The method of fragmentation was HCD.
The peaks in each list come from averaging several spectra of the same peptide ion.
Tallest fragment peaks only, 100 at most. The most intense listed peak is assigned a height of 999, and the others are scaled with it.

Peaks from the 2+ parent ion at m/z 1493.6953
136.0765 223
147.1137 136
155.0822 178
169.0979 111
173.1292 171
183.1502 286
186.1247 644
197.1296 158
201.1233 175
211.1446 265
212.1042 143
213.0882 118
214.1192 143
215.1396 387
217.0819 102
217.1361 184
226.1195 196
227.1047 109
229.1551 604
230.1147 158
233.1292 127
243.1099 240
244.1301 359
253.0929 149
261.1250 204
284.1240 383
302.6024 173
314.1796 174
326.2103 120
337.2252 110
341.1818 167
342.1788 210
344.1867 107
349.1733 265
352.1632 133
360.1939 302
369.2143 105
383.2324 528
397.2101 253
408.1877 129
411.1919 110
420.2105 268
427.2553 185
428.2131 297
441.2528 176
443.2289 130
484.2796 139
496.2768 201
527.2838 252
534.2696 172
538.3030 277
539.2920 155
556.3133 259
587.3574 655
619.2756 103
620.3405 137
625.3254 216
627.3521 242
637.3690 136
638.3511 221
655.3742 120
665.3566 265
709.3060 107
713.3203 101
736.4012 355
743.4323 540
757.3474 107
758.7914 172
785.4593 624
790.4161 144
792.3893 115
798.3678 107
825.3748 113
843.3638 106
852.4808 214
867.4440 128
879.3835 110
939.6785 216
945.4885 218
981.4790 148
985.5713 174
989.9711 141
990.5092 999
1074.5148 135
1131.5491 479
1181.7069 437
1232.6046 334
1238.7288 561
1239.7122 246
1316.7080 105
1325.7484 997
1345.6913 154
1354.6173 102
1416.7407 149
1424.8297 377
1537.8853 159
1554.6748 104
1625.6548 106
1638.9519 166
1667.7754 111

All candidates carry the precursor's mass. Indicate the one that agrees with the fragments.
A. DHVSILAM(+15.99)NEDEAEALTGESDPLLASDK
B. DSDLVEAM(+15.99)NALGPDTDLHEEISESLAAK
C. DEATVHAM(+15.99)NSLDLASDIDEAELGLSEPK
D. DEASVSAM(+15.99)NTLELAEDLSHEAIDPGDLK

DHVSILAM(+15.99)NEDEAEALTGESDPLLASDK, candidate A. Matched b and y ions by option: 13 for A, 1 for B, 2 for C and 1 for D.

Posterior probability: 0.99
Ions assigned: 147.1137 -> y1; 244.1301 -> y2-H2O; 253.0929 -> b2; 349.1733 -> y3; 352.1632 -> b3; 420.2105 -> y4; 534.2696 -> b5-H2O; 637.3690 -> a6; 665.3566 -> b6; 736.4012 -> b7; 743.4323 -> y7; 945.4885 -> y9; 1131.5491 -> y11; 1232.6046 -> y12; 1345.6913 -> y13; 1354.6173 -> b26-NH3^2; 1416.7407 -> y14